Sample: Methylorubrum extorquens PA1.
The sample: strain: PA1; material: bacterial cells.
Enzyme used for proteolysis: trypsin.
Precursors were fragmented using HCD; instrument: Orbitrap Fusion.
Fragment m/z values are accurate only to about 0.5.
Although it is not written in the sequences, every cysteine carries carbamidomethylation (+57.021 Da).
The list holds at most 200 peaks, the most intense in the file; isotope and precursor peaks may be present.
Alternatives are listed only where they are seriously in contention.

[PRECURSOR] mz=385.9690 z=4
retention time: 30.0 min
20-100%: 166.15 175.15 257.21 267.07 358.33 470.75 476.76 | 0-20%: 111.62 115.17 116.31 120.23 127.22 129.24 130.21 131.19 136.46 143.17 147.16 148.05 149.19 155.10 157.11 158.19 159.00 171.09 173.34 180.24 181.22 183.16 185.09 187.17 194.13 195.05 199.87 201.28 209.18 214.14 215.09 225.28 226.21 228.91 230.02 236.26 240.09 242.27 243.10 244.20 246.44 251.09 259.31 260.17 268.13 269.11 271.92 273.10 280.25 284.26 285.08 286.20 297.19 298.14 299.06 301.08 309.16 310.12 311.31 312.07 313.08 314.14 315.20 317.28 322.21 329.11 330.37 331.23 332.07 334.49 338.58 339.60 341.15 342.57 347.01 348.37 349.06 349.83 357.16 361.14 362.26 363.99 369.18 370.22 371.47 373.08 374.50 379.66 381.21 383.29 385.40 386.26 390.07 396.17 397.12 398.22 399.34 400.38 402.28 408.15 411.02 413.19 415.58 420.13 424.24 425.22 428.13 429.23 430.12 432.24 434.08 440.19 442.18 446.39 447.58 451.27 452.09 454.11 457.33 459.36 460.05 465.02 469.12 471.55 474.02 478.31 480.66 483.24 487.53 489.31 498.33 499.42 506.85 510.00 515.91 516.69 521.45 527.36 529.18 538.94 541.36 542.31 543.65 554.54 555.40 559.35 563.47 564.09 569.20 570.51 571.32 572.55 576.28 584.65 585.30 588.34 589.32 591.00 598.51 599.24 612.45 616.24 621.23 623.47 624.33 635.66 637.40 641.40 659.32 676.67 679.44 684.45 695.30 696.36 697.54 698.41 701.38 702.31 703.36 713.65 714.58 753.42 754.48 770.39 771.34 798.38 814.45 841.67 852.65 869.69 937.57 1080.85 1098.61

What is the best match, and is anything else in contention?
1. IQRLEADGVIDRR (confidence 99%)

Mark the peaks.
y2²⁺ = 166.15, y1 = 175.15, b2 = 242.27, y2-NH3 = 314.14, y2 = 331.23, y6²⁺ = 358.33, b3 = 398.22, b3 M+1 = 399.34, b8²⁺ or y8-H2O²⁺ = 442.18, y8²⁺ = 451.27, y12³⁺ = 476.76, y9-H2O²⁺ = 506.85, y9²⁺ = 515.91, y4-NH3 = 542.31, y4 = 559.35

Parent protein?
Transcriptional regulator (BK022_20520, A0A1S1P245), residues 38 to 50.